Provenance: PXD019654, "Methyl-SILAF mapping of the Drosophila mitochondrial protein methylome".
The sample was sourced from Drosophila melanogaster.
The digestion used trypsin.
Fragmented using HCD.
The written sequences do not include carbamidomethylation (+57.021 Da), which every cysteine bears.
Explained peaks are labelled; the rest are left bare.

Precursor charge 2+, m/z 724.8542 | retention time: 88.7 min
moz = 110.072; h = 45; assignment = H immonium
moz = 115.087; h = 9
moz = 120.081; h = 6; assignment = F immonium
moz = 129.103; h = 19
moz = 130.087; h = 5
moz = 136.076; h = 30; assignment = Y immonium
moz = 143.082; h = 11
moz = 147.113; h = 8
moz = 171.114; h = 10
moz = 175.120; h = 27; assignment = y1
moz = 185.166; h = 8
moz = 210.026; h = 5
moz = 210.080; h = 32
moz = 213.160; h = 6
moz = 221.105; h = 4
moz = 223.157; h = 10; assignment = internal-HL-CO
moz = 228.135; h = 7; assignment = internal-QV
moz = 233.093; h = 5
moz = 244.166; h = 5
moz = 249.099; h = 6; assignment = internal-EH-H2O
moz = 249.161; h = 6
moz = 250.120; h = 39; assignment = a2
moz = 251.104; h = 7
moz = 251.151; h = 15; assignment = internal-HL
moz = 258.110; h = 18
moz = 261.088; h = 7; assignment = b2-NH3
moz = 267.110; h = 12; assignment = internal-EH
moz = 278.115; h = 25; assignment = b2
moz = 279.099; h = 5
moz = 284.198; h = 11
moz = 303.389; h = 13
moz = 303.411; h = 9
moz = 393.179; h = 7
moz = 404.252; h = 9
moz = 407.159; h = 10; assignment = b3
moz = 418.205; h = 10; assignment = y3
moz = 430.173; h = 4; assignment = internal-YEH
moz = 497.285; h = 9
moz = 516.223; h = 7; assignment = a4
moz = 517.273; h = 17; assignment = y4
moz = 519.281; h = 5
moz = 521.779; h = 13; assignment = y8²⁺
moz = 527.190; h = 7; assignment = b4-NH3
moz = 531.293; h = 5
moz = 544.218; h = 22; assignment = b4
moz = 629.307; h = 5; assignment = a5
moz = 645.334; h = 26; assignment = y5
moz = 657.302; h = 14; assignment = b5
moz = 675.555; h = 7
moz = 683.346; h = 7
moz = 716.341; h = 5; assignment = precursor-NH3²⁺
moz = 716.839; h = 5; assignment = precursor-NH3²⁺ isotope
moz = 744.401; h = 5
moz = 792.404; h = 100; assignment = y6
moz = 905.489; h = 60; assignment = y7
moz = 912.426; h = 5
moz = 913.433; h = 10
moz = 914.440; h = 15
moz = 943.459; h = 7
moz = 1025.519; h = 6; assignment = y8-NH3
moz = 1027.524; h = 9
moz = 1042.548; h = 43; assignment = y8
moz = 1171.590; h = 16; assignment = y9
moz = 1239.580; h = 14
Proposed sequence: NYEHLFQVNER (confidence 0.99)
Modified residues: none | Elemental formula: C64H93N19O20 | Calculated mass: 1447.6844 Da | Error: +6.5 ppm | Protein match: Mitochondrial import inner membrane translocase subunit Tim16 (blp, Q9VF08) | Location: 79-89 | Species: Drosophila melanogaster | Order not shown by the fragments: N1-Y2, N9-E10